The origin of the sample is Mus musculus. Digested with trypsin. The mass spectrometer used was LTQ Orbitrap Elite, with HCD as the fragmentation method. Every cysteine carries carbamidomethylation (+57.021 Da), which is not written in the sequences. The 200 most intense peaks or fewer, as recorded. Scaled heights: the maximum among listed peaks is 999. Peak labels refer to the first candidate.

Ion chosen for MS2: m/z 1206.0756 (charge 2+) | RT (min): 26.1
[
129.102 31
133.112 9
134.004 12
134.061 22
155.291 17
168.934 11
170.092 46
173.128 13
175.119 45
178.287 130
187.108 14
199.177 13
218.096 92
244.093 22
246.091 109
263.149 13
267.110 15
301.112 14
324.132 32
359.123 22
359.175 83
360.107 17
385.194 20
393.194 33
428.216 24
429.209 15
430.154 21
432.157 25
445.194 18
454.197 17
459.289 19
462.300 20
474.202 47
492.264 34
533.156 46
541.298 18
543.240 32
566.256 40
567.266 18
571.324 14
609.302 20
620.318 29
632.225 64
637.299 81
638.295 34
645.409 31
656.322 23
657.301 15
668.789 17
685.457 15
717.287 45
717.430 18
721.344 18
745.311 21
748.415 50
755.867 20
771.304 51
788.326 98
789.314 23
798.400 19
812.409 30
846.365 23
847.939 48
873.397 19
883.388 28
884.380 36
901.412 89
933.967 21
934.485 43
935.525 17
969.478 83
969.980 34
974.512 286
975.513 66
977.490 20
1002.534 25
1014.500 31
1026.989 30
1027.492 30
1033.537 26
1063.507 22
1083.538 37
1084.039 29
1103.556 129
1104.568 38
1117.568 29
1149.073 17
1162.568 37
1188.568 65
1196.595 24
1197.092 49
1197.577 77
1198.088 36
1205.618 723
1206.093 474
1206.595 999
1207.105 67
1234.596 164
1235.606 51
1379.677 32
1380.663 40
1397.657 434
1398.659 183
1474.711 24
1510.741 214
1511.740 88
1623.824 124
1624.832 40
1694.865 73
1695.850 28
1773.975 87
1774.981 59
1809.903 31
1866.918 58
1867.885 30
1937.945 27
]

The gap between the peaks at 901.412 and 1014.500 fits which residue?
With a residue mass of 113.084, leucine or isoleucine (L/I) matches the gap of 113.088.

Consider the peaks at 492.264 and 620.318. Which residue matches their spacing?
The two peaks differ by 128.054; this matches glutamine (Q), residue mass 128.059.

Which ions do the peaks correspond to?
mz,ion
175.119,y1 +R
393.194,y3 +MS
492.264,y4 +V
620.318,y5 +Q
748.415,y6 +K
974.512,y8 +PE
1103.556,y9 +E
1234.596,y10 +M
1397.657,y11 +Y
1510.741,y12 +I
755.867,y12^2
1623.824,y13 +L
812.409,y13^2
1694.865,y14 +A
847.939,y14^2
1809.903,y15 +D
1866.918,y16 +G
933.967,y16^2
1937.945,y17 +A
969.478,y17^2
1026.989,y18^2 +D
1083.538,y19^2 +I
246.091,b2 +NM
359.175,b3 +I
474.202,b4 +D
717.287,b7 +AGD
788.326,b8 +A
901.412,b9 +L
1014.500,b10 +I
771.304,b8-NH3
884.380,b9-NH3
218.096,a2
1197.577,precursor-NH3^2
244.093,internal-DAG
359.123,internal-DAGD
969.980,y17^2 M+1
975.513,y8 M+1
1027.492,y18^2 M+1
1084.039,y19^2 M+1
1104.568,y9 M+1
1198.088,precursor-NH3^2 M+1
1235.606,y10 M+1
1398.659,y11 M+1
1511.740,y12 M+1
1624.832,y13 M+1

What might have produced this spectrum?
NMIDAGDALIYMEPEKQVMSR
How sure: 0.99

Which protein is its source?
Leucine--tRNA ligase, cytoplasmic (Lars1, Q8BMJ2), residues 499 to 519.

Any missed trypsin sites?
1 missed, following K16.

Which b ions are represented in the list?
b2, b3, b4, b7, b8, b9 and b10.